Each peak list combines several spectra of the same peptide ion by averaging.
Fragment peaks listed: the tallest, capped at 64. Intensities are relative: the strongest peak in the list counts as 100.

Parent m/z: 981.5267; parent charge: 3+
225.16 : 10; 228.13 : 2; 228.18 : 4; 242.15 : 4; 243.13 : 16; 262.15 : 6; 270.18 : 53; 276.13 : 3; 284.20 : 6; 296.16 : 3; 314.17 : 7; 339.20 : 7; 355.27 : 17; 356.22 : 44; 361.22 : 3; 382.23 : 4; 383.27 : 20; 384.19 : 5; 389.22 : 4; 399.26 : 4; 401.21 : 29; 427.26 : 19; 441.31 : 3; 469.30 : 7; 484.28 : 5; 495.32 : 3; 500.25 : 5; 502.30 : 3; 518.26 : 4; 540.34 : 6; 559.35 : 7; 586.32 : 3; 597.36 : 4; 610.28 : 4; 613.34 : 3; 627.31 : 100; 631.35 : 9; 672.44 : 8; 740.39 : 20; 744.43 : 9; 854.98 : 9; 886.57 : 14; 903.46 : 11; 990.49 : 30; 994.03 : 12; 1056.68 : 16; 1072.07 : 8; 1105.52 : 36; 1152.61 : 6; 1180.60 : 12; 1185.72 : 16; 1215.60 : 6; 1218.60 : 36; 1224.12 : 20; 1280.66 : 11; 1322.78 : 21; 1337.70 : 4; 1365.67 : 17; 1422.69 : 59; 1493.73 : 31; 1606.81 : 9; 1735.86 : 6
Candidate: IGVILSGC[Carbamidomethyl]GVYDGSEIHEAVLTLLAISR
Confidence in the match: 0.99
PTMs: carbamidomethylation on C8
Chemical formula: C130H216N34O41S
Theoretical neutral mass: 2941.5583 Da
Bond coverage: 14 of 27
From protein: Glyoxalase ElbB (elbB, P0ABU5)
Residues: 4-31
Taxon: Escherichia coli
Assignments:
- b3, 270.18
- y12, 1322.78
- b4, 383.27
- y23++, 1224.12
- a4, 355.27
- y11, 1185.72
- y10, 1056.68
- y8, 886.57
- y18++, 994.03
- y22++, 1180.60
- y24++, 1280.66
- y16++, 854.98
- y20++, 1072.07
- y6, 672.44
- y5, 559.35
- y2, 262.15
- y23-NH3++, 1215.60
- int. AVL, 284.20
- int. TLLA, 399.26
- int. LTLL, 441.31

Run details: The analysed material came from Escherichia coli. Fragmentation technique: HCD.